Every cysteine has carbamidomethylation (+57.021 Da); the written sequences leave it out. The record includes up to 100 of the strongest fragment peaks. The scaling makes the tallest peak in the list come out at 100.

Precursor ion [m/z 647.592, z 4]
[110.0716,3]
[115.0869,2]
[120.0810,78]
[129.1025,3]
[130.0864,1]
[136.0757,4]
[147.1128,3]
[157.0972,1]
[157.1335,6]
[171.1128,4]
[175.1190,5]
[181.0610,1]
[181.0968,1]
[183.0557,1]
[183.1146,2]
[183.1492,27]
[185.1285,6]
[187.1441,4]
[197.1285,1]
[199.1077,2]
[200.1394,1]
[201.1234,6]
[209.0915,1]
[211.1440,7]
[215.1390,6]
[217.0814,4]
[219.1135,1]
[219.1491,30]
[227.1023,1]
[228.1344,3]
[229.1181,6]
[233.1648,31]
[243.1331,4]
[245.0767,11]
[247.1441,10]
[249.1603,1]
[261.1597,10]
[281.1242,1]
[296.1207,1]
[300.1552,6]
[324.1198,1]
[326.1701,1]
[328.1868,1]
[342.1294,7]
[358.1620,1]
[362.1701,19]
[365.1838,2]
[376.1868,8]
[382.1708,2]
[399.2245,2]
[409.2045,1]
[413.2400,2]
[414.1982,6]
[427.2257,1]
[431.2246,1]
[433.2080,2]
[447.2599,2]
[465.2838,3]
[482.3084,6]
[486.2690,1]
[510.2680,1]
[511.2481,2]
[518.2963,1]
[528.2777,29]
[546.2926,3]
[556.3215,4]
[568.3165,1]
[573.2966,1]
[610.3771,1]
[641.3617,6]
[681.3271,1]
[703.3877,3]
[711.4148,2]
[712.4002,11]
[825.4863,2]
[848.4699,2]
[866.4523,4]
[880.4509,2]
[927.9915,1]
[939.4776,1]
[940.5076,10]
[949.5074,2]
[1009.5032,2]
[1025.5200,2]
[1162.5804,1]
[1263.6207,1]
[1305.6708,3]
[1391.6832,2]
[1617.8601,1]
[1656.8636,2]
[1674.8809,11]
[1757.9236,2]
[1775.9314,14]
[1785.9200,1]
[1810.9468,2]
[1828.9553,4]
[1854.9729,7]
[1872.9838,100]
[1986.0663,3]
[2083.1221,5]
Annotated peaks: y1 +R (175.12), y4 +PPI (482.31), y6 +TQ (711.41), y7 +H (848.47), y11 (1305.67), y14 +GVR (1617.86), y15 +G (1674.88), y16 +T (1775.93), y17 +P (1872.98), y18 +I (1986.07), y19 +P (2083.12), b2 +FL (261.16), b3 +D (376.19), y4-17 (465.28), y15-18 (1656.86), y16-18 (1757.92), y17-18 (1854.97), y17-18^2+ (927.99), b10-18 (1009.50), a2 (233.16), int(GV-28) (129.10), int(GV) (157.10), int(PT-28) (171.11), int(PT-18) (181.10), int(PI-28) (183.15), int(PT) (199.11), int(LD-28) (201.12), int(EP-18) (209.09), int(PI) (211.14), int(DE-28) (217.08), int(EP) (227.10), int(LD) (229.12), int(DE) (245.08), int(DEP-18) (324.12), int(DEP) (342.13), int(LDE) (358.16), int(PTGGVR) (568.32), Imm-H (110.07), Imm-F (120.08)
Proposed peptides:
#1 FLDEPIPTGGVRPQMTHTQPPIR (0.99)
Elemental formula: C115H183N33O33S; Bonds covered: 13 of 22; Observed mass: 2586.339 Da

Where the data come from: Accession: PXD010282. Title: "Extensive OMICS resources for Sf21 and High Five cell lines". The study covers Spodoptera frugiperda and Trichoplusia ni. Experimental condition: strain: Sf21; material: cells; extract: tryptic peptides, high pH reversed-phase prefractionated; method: MaxQuant Andromeda peak list, HCD FTMS. The proteins underwent trypsin digestion. Peaks come from MaxQuant's processed lists, in which most multiply charged fragments are given as 1+.